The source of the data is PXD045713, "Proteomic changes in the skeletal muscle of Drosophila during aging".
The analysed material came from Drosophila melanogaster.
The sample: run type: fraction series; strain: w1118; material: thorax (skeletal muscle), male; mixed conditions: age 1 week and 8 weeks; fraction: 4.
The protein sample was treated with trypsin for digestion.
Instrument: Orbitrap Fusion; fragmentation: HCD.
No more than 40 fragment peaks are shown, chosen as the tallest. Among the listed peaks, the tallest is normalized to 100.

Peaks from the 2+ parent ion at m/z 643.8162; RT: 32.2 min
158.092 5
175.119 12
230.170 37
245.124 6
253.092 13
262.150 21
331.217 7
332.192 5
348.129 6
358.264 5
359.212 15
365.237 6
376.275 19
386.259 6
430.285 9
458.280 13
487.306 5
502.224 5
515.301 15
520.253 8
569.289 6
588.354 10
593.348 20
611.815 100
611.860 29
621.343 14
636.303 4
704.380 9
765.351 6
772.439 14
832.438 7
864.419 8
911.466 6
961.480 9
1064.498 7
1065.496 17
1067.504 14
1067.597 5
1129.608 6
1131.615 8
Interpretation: [+229.1629]-EVYM[+15.9949]QESR
Estimated confidence: 99%
Other contenders: none
Elemental formula: C51[13C]4H88N13[15N]O19S
Calculated monoisotopic mass: 1285.6175 Da
Precursor error: +0.2 ppm
Matched intensity: 58%
Bond coverage: 5 of 7
Organism: Drosophila melanogaster
Measured neutral mass: 1285.618 Da
Order not fixed by the main ion series: M4-E6
What each peak is:
mz,ion
611.815,parent-CH4SO^2
230.170,cleaved tag
262.150,y2
593.348,a3
359.212,b1
621.343,b3
458.280,b2
175.119,y1
961.480,b6-CH4SO
430.285,a2
704.380,b4-CH4SO
864.419,y7-CH4SO
832.438,b5-CH4SO
331.217,a1
245.124,y2-NH3
765.351,y6-CH4SO
502.224,y4-NH3
158.092,y1-NH3